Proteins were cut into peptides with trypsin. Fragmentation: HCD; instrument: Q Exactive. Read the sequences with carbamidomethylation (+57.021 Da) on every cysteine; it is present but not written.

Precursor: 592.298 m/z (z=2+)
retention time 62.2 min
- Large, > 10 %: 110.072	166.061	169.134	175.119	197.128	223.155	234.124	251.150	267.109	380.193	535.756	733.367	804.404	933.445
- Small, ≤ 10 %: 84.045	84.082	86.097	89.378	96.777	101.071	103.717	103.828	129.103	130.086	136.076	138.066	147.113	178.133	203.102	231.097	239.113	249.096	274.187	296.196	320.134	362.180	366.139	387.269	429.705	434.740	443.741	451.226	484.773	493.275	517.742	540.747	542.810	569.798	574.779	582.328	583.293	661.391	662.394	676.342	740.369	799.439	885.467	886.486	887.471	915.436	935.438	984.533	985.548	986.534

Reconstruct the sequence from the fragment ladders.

The precursor at m/z 592.298, charge 2+, has a neutral mass of 1182.581 Da.

The y ladder begins at 19.018 (water plus a proton) and is read from the C-terminus:
y1 175.119: +156.101 = R
y2 274.187: +99.068 = V
y3 387.269: +113.082 = L/I
y5 676.342: +289.073 = tentatively C(+57.02) + E, order unknown
y6 733.367: +57.025 = G
y7 804.404: +71.037 = A
y8 933.445: +129.041 = E
How far from the last y ion to MH+? 250.14 = tentatively H + L/I, order unknown

b ladder (N-terminus first), start = proton (1.007):
b2 251.150: +250.143 = tentatively H + L/I, order unknown
b3 380.193: +129.043 = E
b4 451.226: +71.033 = A

Combined: <gap 250.143>EAG<gap 289.073>LVR. These steps give only the mass of each gap. Mass does not tell L from I, so L stands for either.

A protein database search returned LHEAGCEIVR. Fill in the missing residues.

Gap 250.143 -> LH (250.143)
Gap 289.073 -> C[Carbamidomethyl]E (289.073)
Its calculated mass is 1182.582 Da, and the precursor gives 1182.581.

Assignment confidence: very high, 99%
Peak identities: {"933.445": "y8", "251.150": "b2", "535.756": "y9(2+)", "804.404": "y7", "380.193": "b3", "110.072": "H immonium", "223.155": "a2", "733.367": "y6", "175.119": "y1", "267.109": "internal HE", "86.097": "L/I immonium", "915.436": "y8-18", "583.293": "precursor-18(2+)", "239.113": "internal HE-28", "362.180": "b3-18", "387.269": "y3", "451.226": "b4", "676.342": "y5", "274.187": "y2", "84.045": "E-18 immonium", "249.096": "internal HE-18"}